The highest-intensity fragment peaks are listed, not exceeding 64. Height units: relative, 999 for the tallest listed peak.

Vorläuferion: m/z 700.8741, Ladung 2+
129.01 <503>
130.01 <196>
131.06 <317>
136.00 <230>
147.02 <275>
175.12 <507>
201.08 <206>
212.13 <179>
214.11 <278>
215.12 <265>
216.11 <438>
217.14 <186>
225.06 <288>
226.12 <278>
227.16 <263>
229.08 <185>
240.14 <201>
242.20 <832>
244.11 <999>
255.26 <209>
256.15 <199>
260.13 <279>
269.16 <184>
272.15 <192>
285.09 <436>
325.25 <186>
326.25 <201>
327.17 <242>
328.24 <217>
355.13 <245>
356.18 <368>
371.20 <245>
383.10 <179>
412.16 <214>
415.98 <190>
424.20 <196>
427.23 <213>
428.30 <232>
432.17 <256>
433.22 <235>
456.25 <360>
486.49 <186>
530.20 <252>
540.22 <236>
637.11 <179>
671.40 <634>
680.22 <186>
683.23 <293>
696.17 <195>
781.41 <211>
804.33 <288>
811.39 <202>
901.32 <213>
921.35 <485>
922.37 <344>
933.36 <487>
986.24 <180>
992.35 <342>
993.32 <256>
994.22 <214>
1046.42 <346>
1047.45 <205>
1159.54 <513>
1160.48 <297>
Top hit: LQLLEEENKER, good, 85%; KLNKIS(ph)LPIS(ph)K, speculative, 10%
Modified residues: none
Molecular formula: C59H101N17O22
Precursor error: +2.1 ppm
Matched intensity: 26%
Bond coverage: 6 of 10
Neutral mass: 1399.734 Da
Order not fixed by the main ion series: L1-Q2, E6-N8, K9-E10
Fragment annotation, taking the likeliest candidate: 175.12 y1, 432.17 y3, 804.33 y6, 933.36 y7, 1046.42 y8, 1159.54 y9, 242.20 b2, 355.13 b3, 225.06 b2-NH3, 214.11 a2, 327.17 a3, 1047.45 y8 M+1, 1160.48 y9 M+1

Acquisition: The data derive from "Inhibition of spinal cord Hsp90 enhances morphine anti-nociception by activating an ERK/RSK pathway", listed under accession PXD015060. The sample was prepared from Mus musculus. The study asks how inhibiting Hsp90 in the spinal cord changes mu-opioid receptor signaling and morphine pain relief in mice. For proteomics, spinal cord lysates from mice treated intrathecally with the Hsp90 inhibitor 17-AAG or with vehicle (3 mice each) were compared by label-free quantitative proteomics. Experimental condition: material: spinal cord lysate; extract: SDS-PAGE gel slice, in-gel trypsin digest. For these measurements the instrument was Orbitrap Fusion Lumos. Fragment tolerance: 0.5 m/z.